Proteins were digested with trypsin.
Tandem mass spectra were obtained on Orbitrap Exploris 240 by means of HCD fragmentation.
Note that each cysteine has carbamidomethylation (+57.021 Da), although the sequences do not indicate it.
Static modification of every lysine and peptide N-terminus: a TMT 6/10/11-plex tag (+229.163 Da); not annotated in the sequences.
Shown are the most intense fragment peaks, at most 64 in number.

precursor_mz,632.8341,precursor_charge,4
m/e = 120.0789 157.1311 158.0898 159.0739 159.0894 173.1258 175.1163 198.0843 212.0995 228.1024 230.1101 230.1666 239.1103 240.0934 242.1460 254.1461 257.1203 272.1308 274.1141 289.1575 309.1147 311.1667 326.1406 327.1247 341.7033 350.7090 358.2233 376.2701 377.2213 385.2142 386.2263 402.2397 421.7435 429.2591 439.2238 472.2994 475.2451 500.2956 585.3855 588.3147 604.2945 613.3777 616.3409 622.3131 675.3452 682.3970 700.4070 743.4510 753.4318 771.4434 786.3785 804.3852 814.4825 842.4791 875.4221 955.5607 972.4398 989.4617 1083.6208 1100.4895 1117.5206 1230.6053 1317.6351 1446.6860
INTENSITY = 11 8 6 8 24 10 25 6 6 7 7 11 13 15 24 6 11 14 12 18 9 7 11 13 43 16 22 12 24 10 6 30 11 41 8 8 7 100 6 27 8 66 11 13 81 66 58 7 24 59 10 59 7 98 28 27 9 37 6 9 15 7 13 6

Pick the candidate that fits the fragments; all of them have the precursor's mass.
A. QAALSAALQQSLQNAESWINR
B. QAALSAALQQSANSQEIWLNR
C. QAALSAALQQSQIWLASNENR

A, peptide QAALSAALQQSLQNAESWINR.

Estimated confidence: secure
Annotated peaks: 158.0898 [y1-NH3]; 159.0739 [int. SA]; 159.0894 [immonium W]; 175.1163 [y1]; 212.0995 [int. SAA-H2O]; 230.1101 [int. SAA]; 230.1666 [whole tag]; 242.1460 [int. LQ]; 257.1203 [int. QQ]; 272.1308 [y2-NH3]; 274.1141 [int. SW]; 289.1575 [y2]; 358.2233 [b1]; 385.2142 [y3-NH3]; 402.2397 [y3]; 429.2591 [b2]; 472.2994 [a3]; 500.2956 [b3]; 585.3855 [a4]; 588.3147 [y4]; 613.3777 [b4]; 675.3452 [y5]; 682.3970 [b5-H2O]; 700.4070 [b5]; 743.4510 [a6]; 753.4318 [b6-H2O]; 771.4434 [b6]; 786.3785 [y6-H2O]; 804.3852 [y6]; 814.4825 [a7]; 842.4791 [b7]; 875.4221 [y7]; 955.5607 [b8]; 972.4398 [y8-NH3]; 989.4617 [y8]; 1083.6208 [b9]; 1100.4895 [y9-NH3]; 1117.5206 [y9]; 1230.6053 [y10]; 1317.6351 [y11]